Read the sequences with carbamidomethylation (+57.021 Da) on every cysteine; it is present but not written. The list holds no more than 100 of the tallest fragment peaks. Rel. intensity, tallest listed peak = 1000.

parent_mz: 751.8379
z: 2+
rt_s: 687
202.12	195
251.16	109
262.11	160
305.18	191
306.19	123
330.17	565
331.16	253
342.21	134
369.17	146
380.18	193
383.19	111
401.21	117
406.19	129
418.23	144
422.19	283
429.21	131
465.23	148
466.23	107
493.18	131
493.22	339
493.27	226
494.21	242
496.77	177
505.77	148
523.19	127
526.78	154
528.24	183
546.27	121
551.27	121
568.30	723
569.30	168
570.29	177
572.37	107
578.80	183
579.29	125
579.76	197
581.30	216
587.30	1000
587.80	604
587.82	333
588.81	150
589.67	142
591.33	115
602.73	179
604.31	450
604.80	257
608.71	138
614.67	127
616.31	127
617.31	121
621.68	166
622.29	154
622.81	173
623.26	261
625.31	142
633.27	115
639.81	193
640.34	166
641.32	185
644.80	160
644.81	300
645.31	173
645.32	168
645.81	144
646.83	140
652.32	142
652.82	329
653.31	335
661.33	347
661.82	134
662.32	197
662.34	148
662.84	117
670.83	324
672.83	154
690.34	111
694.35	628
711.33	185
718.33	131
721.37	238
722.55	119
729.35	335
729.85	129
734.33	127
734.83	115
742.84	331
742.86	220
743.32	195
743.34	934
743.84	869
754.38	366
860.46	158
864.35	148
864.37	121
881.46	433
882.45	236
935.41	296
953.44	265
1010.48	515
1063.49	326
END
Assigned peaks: 383.19 [y3 +SNY]; 568.30 [y5 +KG]; 881.46 [y8 +KNA]; 1010.48 [y9 +E]; 505.77 [y9++]; 587.30 [y10++ +Y]; 644.81 [y11++ +D]; 694.35 [y12++ +V]; 330.17 [b3 +DVD]; 493.22 [b4 +Y]; 864.35 [b7 +EKN]; 935.41 [b8 +A]; 1063.49 [b9 +K]; 661.33 [b12++ +GSN]; 422.19 [y4-H2O]; 551.27 [y5-NH3]; 465.23 [a4]; 604.31 [b5-H2O or b11++]; 622.29 [b5 or y6-NH3]; 742.84 [parent-H2O++]; 569.30 [y5 iso1]; 882.45 [y8 iso1]
Possible peptides:
- DVDYEKNAKGSNY | 0.99
Elemental formula: C64H95N17O25
Theoretical neutral mass: 1501.6685 Da
Precursor mass error: -4.8 ppm
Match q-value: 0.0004
Protein's organism: Homo sapiens

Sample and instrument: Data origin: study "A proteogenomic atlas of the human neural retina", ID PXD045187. organism=Homo sapiens. Sample details: material: neural retina; clinical group: healthy (no visual impairment). Proteins were subjected to digestion with chymotrypsin. Data were collected on timsTOF Pro 2. Fragment masses are of low resolution, good to about 0.5 m/z.